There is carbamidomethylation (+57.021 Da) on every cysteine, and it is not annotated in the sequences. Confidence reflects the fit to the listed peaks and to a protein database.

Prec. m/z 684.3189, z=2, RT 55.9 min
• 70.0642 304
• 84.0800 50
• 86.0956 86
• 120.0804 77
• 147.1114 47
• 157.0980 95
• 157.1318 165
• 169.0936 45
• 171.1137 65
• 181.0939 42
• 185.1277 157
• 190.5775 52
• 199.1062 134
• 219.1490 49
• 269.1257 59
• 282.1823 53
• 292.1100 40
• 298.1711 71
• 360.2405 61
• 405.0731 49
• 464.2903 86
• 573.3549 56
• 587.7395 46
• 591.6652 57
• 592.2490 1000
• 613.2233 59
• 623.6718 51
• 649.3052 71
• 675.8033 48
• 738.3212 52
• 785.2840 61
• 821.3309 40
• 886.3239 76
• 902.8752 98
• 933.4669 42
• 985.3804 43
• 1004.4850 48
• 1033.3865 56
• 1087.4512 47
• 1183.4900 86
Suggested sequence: ALPTVTGDAPMSGE and a sodium ion in place of a proton (+21.982 Da), position not fixed by the fragments, probability 0.40; or other, probability 0.60
Measured neutral mass: 1366.623 Da
Fragment matches: y3 at 292.1100, y8 at 785.2840, y9 at 886.3239, y10 at 985.3804, y12 at 1183.4900, b2 at 185.1277, b3 at 282.1823, b5-H2O at 464.2903, a2 at 157.1318, prec-NH3++ at 675.8033, imm. P at 70.0642, imm. L/I at 86.0956

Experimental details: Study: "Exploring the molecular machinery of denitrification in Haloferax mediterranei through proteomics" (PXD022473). Taxon: Haloferax mediterranei ATCC 33500. Peptides were generated by digestion with trypsin. Fragmentation | CID.